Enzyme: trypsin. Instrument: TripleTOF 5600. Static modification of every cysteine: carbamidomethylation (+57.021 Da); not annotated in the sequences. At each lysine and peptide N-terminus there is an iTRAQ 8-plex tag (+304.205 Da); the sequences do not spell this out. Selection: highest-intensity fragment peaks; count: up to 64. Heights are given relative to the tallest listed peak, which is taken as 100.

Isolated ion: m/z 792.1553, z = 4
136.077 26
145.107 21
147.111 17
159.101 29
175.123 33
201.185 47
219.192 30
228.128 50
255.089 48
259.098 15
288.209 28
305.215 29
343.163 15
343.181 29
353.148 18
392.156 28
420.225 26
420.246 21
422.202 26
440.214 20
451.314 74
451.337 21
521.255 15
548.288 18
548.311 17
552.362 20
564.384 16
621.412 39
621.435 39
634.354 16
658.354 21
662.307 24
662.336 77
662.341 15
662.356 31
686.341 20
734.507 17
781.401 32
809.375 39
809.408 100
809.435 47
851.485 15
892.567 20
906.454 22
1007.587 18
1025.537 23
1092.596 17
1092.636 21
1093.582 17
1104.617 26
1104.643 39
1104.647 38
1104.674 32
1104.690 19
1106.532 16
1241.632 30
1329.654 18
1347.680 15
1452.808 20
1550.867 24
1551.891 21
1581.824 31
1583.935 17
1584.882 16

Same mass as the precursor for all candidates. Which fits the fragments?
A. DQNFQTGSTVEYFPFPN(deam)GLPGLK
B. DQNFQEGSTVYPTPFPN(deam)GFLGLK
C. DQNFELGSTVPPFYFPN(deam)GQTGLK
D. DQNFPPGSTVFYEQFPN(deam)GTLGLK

The answer is D. Matched b and y ions by option: 6 for A, 7 for B, 6 for C and 12 for D.

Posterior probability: 0.98
Peak annotations: 136.077 immonium Y, 420.246 b1, 440.214 internal-PPGST, 451.314 y1, 548.288 b2, 621.435 y3, 634.354 a3, 662.341 b3, 734.507 y4, 809.408 b4, 892.567 y6, 906.454 b5, 1007.587 y7, 1104.647 y8, 1329.654 b10-H2O, 1347.680 b10